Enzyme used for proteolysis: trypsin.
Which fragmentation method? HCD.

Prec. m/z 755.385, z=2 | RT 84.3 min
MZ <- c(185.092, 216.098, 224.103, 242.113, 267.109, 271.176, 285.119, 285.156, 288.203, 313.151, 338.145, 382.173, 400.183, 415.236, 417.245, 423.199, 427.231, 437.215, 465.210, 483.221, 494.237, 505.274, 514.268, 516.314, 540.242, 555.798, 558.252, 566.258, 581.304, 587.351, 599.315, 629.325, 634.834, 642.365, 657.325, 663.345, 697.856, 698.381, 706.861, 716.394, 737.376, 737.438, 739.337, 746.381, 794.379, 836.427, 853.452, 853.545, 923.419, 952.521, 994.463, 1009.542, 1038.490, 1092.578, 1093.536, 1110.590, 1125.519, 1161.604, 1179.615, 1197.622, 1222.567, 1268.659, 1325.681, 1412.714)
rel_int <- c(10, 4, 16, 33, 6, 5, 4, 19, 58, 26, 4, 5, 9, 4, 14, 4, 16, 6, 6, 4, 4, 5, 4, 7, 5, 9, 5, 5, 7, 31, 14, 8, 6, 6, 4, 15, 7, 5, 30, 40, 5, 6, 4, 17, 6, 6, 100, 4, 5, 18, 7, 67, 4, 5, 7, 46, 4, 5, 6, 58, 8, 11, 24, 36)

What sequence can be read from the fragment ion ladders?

Charge 2+ and m/z 755.385 put the neutral mass of the precursor at 1508.755 Da.

y series read C-terminus first; origin at water plus a proton (19.018):
y2 288.203: +269.185 = a gap that could be L/I + R
y3 417.245: +129.042 = E
y4 516.314: +99.069 = V
y5 587.351: +71.037 = A
y6 716.394: +129.043 = E
y7 853.452: +137.058 = H
y8 952.521: +99.069 = V
y9 1009.542: +57.021 = G
y10 1110.590: +101.048 = T
y11 1197.622: +87.032 = S
y12 1268.659: +71.037 = A
y13 1325.681: +57.022 = G
y14 1412.714: +87.033 = S
From: last y ion; to: whole peptide (MH+); difference: 97.05 = P

The b ladder begins at 1.007 (a proton) and is read from the N-terminus:
b2 185.092: +184.085 = a gap that could be P + S
b3 242.113: +57.021 = G
b4 313.151: +71.038 = A
b5 400.183: +87.032 = S
b7 558.252: +158.069 = a gap that could be A + S, or G + T
b8 657.325: +99.073 = V
b9 794.379: +137.054 = H
b10 923.419: +129.040 = E
b11 994.463: +71.044 = A
b12 1093.536: +99.073 = V
b13 1222.567: +129.031 = E
From: last b ion; to: whole peptide (MH+ - H2O); difference: 269.19 = a gap that could be L/I + R

What the steps support is PSGASTGVHEAVE<269.185>; they leave the rest open.

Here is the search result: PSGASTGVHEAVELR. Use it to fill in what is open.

- LR: calculated 269.185, observed 269.185
Total: 1508.758 Da calculated, 1508.755 Da from the precursor.

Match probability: 0.99
Assignments: 288.203 is y2; 417.245 is y3; 516.314 is y4; 587.351 is y5; 716.394 is y6; 853.452 is y7; 427.231 is y7^2+; 952.521 is y8; 1009.542 is y9; 505.274 is y9^2+; 1110.590 is y10; 555.798 is y10^2+; 1197.622 is y11; 599.315 is y11^2+; 1268.659 is y12; 634.834 is y12^2+; 1325.681 is y13; 663.345 is y13^2+; 1412.714 is y14; 706.861 is y14^2+; 185.092 is b2; 242.113 is b3; 313.151 is b4; 400.183 is b5; 558.252 is b7; 657.325 is b8; 794.379 is b9; 923.419 is b10; 994.463 is b11; 1093.536 is b12; 1222.567 is b13; 271.176 is y2-17; 698.381 is y6-18; 836.427 is y7-17; 1092.578 is y10-18; 1179.615 is y11-18; 697.856 is y14-18^2+; 224.103 is b3-18; 382.173 is b5-18; 483.221 is b6-18; 540.242 is b7-18; 285.156 is a4; 629.325 is a8; 746.381 is prec-18^2+; 216.098 is int(SGA); 267.109 is int(HE); 338.145 is int(HEA); 423.199 is int(GVHE); 437.215 is int(VHEA)